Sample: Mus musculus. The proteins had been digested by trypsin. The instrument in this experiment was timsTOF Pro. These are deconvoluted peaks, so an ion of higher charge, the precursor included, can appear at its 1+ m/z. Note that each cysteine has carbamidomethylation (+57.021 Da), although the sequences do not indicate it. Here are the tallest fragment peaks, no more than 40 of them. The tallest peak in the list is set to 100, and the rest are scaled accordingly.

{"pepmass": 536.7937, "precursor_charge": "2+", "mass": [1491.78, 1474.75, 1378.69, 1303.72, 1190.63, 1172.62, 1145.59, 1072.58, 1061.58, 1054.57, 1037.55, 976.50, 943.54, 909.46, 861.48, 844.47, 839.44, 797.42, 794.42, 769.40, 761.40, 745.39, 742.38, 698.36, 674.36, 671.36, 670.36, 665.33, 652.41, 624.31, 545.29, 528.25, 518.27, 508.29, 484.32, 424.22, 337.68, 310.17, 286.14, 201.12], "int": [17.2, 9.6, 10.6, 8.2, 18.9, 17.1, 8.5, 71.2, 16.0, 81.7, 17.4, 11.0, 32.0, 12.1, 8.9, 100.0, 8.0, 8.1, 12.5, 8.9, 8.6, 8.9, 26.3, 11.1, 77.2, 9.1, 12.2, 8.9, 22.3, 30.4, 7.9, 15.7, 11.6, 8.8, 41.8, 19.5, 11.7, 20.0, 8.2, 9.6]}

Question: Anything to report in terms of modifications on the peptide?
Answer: No, none to report.

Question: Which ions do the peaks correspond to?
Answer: 310.17 [y2], 424.22 [y3], 674.36 [y5], 337.68 [y5++], 844.47 [y7], 943.54 [y8], 286.14 [b3], 518.27 [b5-H2O], 745.39 [b7-H2O], 909.46 [b8-NH3], 201.12 [a2], 528.25 [int. HLNY]

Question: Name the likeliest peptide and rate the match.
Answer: EVGIHLNYK - confident

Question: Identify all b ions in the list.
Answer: b3.

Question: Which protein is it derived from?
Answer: Complement component receptor 1-like protein (Cr1l, Q64735), residues 443 to 451.

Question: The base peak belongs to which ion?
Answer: Identity of m/z 844.47: y7 - the last 7 residues (GIHLNYK), charge 1+.